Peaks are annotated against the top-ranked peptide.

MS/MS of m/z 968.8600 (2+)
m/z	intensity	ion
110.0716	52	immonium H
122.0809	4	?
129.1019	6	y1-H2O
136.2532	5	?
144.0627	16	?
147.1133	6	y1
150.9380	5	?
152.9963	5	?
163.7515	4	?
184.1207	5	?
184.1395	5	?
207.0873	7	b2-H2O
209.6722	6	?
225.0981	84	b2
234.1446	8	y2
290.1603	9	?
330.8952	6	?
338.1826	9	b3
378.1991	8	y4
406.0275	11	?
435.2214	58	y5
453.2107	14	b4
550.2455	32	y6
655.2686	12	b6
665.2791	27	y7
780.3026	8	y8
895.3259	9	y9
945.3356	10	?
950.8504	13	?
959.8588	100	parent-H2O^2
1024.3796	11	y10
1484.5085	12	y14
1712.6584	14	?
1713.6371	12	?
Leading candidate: HSLDSDEEEDDDDGGSSK - very strong
Precursor error: -1.8 ppm
Protein match: CD2 antigen cytoplasmic tail-binding protein 2 (CD2BP2, O95400)
Precursor neutral mass: 1935.705 Da
Residues the ladder does not order: H1-S2, S5-D6, G15-S16

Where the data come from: Organism of origin: Homo sapiens. Proteolytic enzyme: trypsin. Fragment ions were generated by HCD.